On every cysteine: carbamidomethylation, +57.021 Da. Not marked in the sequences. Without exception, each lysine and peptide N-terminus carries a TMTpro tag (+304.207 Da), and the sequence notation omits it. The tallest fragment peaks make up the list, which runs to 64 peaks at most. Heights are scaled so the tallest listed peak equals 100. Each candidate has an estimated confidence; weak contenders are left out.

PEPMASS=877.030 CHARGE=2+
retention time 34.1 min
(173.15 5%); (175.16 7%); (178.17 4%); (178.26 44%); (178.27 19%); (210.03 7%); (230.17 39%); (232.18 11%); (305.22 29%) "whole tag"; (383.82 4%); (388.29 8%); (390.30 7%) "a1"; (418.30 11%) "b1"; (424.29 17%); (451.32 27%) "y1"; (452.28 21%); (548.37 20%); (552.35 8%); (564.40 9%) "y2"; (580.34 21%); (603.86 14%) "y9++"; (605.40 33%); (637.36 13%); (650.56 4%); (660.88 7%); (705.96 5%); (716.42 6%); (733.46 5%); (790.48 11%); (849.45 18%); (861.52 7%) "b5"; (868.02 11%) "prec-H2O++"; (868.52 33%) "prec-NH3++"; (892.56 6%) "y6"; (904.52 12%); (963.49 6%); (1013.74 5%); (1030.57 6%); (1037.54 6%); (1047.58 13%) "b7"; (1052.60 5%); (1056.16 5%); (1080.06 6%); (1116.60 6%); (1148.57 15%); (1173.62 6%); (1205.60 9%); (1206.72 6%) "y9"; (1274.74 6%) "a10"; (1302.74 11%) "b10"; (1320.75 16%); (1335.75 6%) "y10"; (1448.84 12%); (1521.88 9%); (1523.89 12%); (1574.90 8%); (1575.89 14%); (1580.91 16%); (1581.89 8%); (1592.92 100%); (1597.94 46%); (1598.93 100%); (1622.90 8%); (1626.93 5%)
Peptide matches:
- IEGTRGEAALK - 0.99
Elemental formula: C64[13C]14H135N17[15N]4O23
Another precursor seems to contribute: FQGPDNGQGPK, 2+, precursor 876.99. Ions: 548.37: y2, 580.34: b2, 605.40: y3, 637.36: b3, 733.46: y4, 790.48: y5, 849.45: b5, 904.52: y6, 963.49: b6, 1116.60: y8, 1148.57: b8, 1173.62: y9, 1205.60: b9

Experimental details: The sample comes from Mus musculus. Conditions of this sample: material: heart. Cleavage enzyme: trypsin. Mass spectrometer: Orbitrap Fusion Lumos. Fragmentation method: HCD.